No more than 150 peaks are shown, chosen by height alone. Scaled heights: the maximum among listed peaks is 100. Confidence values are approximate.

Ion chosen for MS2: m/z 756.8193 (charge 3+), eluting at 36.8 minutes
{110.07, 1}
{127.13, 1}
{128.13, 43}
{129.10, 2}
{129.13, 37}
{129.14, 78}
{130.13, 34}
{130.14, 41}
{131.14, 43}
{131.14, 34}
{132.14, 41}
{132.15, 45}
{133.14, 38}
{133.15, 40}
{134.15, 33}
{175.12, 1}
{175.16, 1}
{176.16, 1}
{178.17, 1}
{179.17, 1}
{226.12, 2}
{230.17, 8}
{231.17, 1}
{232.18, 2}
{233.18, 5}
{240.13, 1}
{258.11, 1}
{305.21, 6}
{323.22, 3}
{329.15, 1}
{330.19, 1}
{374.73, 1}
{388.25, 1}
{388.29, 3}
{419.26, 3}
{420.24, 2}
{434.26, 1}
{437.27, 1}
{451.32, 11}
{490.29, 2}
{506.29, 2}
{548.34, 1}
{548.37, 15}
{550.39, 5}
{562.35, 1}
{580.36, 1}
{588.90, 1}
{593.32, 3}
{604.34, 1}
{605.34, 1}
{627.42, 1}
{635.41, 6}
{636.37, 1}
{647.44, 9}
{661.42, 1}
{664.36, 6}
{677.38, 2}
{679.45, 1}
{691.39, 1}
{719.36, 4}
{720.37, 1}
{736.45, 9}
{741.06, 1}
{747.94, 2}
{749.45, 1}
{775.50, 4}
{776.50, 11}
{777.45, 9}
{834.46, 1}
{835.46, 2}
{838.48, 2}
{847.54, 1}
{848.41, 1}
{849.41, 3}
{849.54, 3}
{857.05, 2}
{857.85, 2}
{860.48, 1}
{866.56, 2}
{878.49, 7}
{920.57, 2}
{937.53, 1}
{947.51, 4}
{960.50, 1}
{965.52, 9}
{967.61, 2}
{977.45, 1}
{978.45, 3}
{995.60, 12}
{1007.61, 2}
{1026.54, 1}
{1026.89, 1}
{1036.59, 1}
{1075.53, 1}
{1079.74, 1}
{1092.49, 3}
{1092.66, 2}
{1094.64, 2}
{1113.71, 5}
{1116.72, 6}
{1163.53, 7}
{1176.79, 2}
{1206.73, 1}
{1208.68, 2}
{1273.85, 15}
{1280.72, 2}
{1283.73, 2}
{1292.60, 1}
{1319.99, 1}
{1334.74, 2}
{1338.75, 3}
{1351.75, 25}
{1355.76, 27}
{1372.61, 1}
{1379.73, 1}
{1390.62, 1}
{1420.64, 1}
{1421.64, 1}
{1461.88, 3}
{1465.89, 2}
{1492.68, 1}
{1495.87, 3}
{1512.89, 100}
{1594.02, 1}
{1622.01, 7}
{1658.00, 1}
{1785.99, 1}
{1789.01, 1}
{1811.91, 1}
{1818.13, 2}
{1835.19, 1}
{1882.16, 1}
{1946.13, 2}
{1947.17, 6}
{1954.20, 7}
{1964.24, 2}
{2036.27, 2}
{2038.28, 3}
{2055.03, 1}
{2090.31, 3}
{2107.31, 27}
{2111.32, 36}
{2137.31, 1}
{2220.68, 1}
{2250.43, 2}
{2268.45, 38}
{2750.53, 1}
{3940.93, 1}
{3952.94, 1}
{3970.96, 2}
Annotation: 127.13 [reporter ion]; 128.13 [reporter ion]; 129.13 [reporter ion]; 129.14 [reporter ion]; 130.13 [reporter ion]; 130.14 [reporter ion]; 131.14 [reporter ion]; 131.14 [reporter ion]; 132.14 [reporter ion]; 132.15 [reporter ion]; 133.14 [reporter ion]; 133.15 [reporter ion]; 134.15 [reporter ion]; 305.21 [whole tag]; 434.26 [b1]; 451.32 [y1]; 550.39 [y2]; 588.90 [y5++]; 647.44 [y3]; 849.54 [b2-NH3]; 866.56 [b2]; 967.61 [a3]; 995.60 [b3]; 1079.74 [y4]; 1092.66 [b4]; 1176.79 [y5]; 1273.85 [y6]; 1594.02 [a6]; 1622.01 [b6]; 1818.13 [b8]; 1835.19 [y8]; 2268.45 [precursor]
Peptide: [+304.2071]-EK[+304.2071]EPPK[+304.2071]PVK[+304.2071] (prob. 0.90)
Mods: a TMTpro tag on the N-terminus, a TMTpro tag on K2, a TMTpro tag on K6 and a TMTpro tag on K9
Calculated mass: 2267.4359 Da
Error: +0.1 ppm
Share of listed intensity explained: 57%
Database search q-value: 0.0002
Protein: Uncharacterized protein (Ppp2r5c, A0A8I6AR89)
Residues: 8-16
Order taken from the database: none
Looks chimeric with: [+304.2071]-GQNDEENAQEAPQVK[+304.2071]/3 at m/z 755.73, with 490.29 [b2]; 604.34 [b3]; 719.36 [b4]; 775.50 [y4]; 848.41 [b5]; 977.45 [b6]

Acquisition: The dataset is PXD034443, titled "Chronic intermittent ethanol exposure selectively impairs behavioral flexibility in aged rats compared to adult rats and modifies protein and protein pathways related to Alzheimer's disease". The sample analysed here came from Rattus norvegicus. Conditions of this sample: material: hippocampus; time: aged (70 weeks old at start); tmt mix: ethanol gavage and water gavage rats; fraction: 10. Proteolytic enzyme: trypsin. MS instrument: Q Exactive HF.